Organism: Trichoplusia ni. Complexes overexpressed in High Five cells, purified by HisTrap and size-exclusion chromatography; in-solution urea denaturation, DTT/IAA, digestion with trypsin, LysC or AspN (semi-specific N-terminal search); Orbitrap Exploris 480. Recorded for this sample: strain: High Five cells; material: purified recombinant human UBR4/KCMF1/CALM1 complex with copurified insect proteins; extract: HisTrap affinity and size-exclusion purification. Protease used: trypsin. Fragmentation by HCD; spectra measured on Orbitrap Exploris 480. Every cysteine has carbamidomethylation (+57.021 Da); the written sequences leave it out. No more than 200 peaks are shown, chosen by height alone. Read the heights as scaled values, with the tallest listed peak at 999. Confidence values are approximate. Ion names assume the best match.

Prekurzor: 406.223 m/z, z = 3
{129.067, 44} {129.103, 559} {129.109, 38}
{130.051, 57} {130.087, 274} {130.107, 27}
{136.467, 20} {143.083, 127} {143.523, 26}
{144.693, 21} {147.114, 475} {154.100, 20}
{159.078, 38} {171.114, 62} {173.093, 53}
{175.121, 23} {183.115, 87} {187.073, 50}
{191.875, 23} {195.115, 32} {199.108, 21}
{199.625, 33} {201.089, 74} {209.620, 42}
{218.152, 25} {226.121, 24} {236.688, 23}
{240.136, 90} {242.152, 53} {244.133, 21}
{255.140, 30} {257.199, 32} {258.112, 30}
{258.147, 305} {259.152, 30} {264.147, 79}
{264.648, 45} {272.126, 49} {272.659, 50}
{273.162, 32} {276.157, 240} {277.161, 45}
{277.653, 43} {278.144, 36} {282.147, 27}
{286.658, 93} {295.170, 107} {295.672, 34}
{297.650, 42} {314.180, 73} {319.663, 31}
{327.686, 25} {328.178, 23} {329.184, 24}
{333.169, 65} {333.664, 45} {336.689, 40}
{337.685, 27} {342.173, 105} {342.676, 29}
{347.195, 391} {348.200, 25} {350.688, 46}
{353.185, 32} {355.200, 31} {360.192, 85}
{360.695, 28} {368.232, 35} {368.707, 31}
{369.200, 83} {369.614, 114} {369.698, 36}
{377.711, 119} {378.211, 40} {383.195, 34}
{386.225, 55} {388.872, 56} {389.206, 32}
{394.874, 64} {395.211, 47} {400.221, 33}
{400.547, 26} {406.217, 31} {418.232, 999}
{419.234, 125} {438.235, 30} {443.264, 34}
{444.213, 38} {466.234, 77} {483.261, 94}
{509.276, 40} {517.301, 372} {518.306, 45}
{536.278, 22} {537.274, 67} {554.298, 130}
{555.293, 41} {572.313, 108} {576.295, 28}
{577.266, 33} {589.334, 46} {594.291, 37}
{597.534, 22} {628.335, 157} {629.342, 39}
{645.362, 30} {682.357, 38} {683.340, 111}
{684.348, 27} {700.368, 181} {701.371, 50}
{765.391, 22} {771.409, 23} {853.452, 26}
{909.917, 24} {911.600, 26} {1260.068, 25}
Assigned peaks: 129.10 -> b2^2 | 130.09 -> y1-NH3 | 143.08 -> int(AA) | 147.11 -> y1 | 159.08 -> int(DA-CO) | 171.11 -> int(VA) | 173.09 -> int(AE-CO) | 187.07 -> int(DA) | 201.09 -> int(AE) | 209.62 -> y4^2 | 242.15 -> int(VAA) | 244.13 -> int(KD) | 257.20 -> b2 | 258.11 -> int(EQ) | 258.15 -> y2-H2O | 259.15 -> y2-H2O iso1 | 272.13 -> int(AAE) | 276.16 -> y2 | 277.16 -> y2 iso1 | 277.65 -> b5-H2O^2 | 278.14 -> b5-NH3^2 | 286.66 -> b5^2 | 314.18 -> y6-H2O^2 | 329.18 -> y3-H2O | 342.17 -> b6-NH3^2 | 342.68 -> b6-NH3^2 iso1 | 347.20 -> y3 | 348.20 -> y3 iso1 | 350.69 -> b6^2 | 355.20 -> b3-NH3 | 400.22 -> b7^2 | 400.55 -> p-NH3^3 | 418.23 -> y4 | 419.23 -> y4 iso1 | 443.26 -> b4 | 444.21 -> int(KDAE) | 517.30 -> y5 | 518.31 -> y5 iso1 | 536.28 -> y10-NH3^2 | 554.30 -> b5-H2O | 572.31 -> b5 | 628.34 -> y6-NH3 | 629.34 -> y6-NH3 iso1 | 645.36 -> y6 | 682.36 -> b6-H2O | 683.34 -> b6-NH3 | 684.35 -> b6-NH3 iso1 | 700.37 -> b6 | 701.37 -> b6 iso1 | 853.45 -> b8-NH3
Candidate: KKDAEQVAAEK [99%]
PTMs: none
Monoisotopic mass: 1215.6459 Da
Matched intensity: 68%
Source protein: Perilipin-4-like isoform X1 (LOC113502218, A0A7E5WFK9)
Species: Trichoplusia ni
Observed mass: 1215.647 Da